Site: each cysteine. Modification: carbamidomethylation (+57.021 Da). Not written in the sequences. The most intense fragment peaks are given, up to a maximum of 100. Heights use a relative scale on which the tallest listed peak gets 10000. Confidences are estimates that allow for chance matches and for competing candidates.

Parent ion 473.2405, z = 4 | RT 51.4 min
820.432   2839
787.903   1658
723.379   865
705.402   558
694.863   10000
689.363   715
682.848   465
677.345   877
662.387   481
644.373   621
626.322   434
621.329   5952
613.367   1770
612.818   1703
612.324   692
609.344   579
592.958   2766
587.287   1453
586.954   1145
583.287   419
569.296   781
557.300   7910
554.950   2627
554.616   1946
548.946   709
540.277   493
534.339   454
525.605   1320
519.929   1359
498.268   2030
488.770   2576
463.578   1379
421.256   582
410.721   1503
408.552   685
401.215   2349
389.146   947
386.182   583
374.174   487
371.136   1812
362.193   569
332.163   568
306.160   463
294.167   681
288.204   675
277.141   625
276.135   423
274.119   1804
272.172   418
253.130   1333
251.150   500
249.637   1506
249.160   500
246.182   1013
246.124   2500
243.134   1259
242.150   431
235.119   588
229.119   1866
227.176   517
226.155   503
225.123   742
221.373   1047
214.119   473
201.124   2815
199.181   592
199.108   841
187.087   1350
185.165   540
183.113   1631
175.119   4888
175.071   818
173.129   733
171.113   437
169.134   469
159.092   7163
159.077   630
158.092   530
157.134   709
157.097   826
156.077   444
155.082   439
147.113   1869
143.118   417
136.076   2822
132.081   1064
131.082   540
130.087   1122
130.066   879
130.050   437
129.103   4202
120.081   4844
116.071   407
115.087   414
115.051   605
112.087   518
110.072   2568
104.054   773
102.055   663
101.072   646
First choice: LN(+0.98)SWFQHRPPGAPPER
Match probability: 99%
Alternatives: none in contention
Modifications: deamidation on N2
Theoretical neutral mass: 1888.9333 Da
Mass error: -0.2 ppm
Matched intensity: 63%
Backbone bonds with an ion: 13 of 15
Source protein: Mannosyl-oligosaccharide glucosidase (MOGS, Q13724)
Location: 281-296
Precursor neutral mass: 1888.933 Da
Stretches of unproven order: G11-A12, P14-E15
Peak identities:
imm(Q) 101.07
imm(E) 102.06
imm(H) 110.07
imm(R-17) 112.09
imm(F) 120.08
int(PG) 155.08
y1-17 158.09
imm(W) 159.09
y1 175.12
a2 201.12
b2 229.12
int(SW-28) 246.12
y4^2 249.64
int(SW) 274.12
int(FQ) 276.14
int(HR) 294.17
y7^2 362.19
int(N(+0.98)SW-18) 371.14
int(N(+0.98)SW) 389.15
y3 401.22
y8^2 410.72
y12^3 463.58
y9^2 488.77
y4 498.27
y13^3 525.61
y14^3 554.62
y14^3 isotope 554.95
y10^2 557.30
int(FQHR) 569.30
y15^3 592.96
y11-18^2 612.32
y11-17^2 612.82
y11^2 621.33
y6 626.32
y12^2 694.86
y7 723.38
y13^2 787.90
y8 820.43

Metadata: The material is from Homo sapiens. Sample conditions: material: bladder tissue; method: LC-MS/MS, Q Exactive HF. Protease: trypsin. Fragmentation mode: HCD.